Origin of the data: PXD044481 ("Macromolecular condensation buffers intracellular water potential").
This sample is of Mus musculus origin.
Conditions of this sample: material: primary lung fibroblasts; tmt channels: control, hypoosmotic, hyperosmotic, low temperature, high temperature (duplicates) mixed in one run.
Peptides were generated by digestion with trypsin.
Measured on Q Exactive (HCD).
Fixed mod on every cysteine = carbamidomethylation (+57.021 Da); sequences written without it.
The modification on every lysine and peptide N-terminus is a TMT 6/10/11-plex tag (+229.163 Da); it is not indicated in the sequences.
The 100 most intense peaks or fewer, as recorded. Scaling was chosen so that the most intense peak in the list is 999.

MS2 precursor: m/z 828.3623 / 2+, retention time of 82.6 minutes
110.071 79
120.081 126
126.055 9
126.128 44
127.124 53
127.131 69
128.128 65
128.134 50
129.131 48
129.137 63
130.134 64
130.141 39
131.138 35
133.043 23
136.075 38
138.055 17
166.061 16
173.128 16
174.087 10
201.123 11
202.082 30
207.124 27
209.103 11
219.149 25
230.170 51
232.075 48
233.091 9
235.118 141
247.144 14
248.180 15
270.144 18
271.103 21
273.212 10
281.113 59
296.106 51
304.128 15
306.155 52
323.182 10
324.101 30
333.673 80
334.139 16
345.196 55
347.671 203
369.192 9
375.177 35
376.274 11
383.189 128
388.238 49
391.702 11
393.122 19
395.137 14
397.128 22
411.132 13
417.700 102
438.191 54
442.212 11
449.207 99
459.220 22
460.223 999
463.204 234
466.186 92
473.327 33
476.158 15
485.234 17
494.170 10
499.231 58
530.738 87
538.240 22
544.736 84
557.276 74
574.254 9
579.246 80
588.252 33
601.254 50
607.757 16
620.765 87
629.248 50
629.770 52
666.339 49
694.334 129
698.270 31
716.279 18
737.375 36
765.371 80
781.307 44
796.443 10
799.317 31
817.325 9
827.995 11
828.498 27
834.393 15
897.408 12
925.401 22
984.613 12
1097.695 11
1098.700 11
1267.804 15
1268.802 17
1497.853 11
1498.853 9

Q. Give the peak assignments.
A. y2 +FD = 281.113, b1 +D = 345.196, b2 +D = 460.223, b3 +P = 557.276, b4 +H = 694.334, b5 +A = 765.371, b6 +C = 925.401, b6++ = 463.204, b7++ +Y = 544.736, b8++ +S = 588.252, b2-H2O = 442.212, b8-H2O++ = 579.246, b9-H2O++ = 629.770, a4 = 666.339, a5 = 737.375, a6 = 897.408, internal-TV-CO = 173.128, internal-TV = 201.123, internal-PH-CO = 207.124, internal-HA = 209.103, internal-VF-CO = 219.149, internal-AC = 232.075, internal-PH = 235.118, internal-VF = 247.144, internal-CY-CO = 296.106, internal-PHA = 306.155, internal-CY = 324.101, internal-CYS-H2O = 393.122, internal-ACY = 395.137, internal-CYS = 411.132, internal-PHAC = 466.186, internal-PHACY = 629.248, internal-PHACYS = 716.279, imm. H = 110.071, imm. F = 120.081, imm. C(cam) = 133.043, imm. Y = 136.075, intact tag = 230.170, reporter ion = 126.128, reporter ion = 127.124, reporter ion = 127.131, reporter ion = 128.128, reporter ion = 128.134, reporter ion = 129.131, reporter ion = 129.137, reporter ion = 130.134, reporter ion = 130.141, reporter ion = 131.138

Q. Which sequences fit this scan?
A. DDPHACYSTVFD
Conf.: 99%

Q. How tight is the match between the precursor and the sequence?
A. The theoretical value, m/z 828.3641, yields a relative error of -2.2 ppm.

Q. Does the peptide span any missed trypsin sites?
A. It has none.